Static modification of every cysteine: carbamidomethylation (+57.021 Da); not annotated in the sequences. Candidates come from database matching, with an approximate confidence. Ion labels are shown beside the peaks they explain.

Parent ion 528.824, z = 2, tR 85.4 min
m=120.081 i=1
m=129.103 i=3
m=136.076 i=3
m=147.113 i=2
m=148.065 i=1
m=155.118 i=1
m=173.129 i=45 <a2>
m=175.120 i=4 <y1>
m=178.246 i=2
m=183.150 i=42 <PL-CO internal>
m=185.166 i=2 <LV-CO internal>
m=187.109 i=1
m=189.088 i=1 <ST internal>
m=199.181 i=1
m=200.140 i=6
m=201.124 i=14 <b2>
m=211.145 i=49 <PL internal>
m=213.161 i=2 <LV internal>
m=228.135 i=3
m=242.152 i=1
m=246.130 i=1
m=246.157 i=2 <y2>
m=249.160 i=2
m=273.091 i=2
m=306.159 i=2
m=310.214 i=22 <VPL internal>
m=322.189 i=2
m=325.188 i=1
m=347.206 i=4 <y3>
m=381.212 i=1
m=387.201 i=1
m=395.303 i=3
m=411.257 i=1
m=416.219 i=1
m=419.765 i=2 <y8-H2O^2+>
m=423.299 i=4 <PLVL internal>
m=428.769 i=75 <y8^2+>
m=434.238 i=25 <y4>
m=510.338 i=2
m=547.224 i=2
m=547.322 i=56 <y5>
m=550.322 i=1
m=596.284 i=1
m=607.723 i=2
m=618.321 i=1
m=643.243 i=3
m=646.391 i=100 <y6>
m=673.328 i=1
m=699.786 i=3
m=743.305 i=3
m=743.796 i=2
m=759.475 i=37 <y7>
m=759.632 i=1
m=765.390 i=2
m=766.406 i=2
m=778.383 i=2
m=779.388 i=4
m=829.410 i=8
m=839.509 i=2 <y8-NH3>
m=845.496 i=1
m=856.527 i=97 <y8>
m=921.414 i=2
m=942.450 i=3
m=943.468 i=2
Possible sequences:
* TVPLVLSTAR (99%)
Molecular formula: C47H85N13O14 | Theoretical neutral mass: 1055.6339 Da | Bonds covered: 8 of 9 | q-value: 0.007 | Protein: Protein F37C4.5 (F37C4.5, O44400) | Measured neutral mass: 1055.633 Da | Stretches of unproven order: T1-V2

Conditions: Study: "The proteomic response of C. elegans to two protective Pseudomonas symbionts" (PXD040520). The sample analysed here came from Caenorhabditis elegans. Sample conditions: material: whole body; genotype: wild type; treatment: Escherichia coli OP50 (control); time: 12 h post L4 (young adult); medium: peptone-free medium plates. Digestion protease: trypsin. Measured on Orbitrap Fusion Lumos (HCD).